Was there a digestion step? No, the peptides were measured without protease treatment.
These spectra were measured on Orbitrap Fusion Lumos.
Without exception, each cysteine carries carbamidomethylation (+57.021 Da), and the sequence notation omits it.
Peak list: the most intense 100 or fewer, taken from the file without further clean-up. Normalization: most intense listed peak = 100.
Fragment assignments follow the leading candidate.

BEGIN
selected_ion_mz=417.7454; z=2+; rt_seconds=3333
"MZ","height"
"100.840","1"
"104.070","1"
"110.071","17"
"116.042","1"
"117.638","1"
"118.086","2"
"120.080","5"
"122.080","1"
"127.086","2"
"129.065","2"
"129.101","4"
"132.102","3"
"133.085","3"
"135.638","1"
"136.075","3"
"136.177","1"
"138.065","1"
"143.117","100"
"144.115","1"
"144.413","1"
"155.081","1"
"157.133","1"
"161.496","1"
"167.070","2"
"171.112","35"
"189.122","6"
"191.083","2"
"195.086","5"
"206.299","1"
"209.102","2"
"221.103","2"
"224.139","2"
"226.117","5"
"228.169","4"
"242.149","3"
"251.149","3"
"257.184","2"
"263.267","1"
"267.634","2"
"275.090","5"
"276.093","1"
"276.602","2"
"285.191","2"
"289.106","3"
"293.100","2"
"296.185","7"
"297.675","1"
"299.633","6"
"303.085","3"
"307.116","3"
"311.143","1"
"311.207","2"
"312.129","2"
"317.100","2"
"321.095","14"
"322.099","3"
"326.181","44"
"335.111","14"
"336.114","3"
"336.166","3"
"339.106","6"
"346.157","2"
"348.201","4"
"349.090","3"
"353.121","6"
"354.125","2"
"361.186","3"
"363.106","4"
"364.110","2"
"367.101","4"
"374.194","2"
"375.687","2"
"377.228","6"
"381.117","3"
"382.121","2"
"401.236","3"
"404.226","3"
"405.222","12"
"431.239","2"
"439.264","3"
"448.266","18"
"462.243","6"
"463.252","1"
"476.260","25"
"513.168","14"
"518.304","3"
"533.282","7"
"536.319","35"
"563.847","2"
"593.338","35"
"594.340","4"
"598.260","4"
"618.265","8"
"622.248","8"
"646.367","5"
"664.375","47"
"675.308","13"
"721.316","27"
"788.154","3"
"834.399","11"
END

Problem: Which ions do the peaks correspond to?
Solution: y1 +L 132.102, y2 +G 189.122, y3 +H 326.181, y4 +L 439.264, y5 +P 536.319, y6 +G 593.338, y7 +A 664.375, b2 +GL 171.112, b3 +A 242.149, b7 646.367, b3-H2O 224.139, a2 143.117, internal GP-CO 127.086, internal AG 129.065, internal GP 155.081, internal HG 195.086, internal AGP 226.117, internal LH 251.149, internal PLH 348.201, internal GPLH 405.222, immonium H 110.071, y6 isotope 594.340

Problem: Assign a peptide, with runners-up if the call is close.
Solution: GLAGPLHGL
Reliability: high, 95%

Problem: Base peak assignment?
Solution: The peak at m/z 143.117 is a2: the first 2 residues (GL), charge 1+, minus CO.

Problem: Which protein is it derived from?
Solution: Citrate synthase, mitochondrial (CS, O75390, Homo sapiens), residues 295 to 303.

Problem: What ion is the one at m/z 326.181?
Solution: That peak, m/z 326.181, is y3: the last 3 residues (HGL), charge 1+.

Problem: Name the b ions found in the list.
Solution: b2, b3 and b7.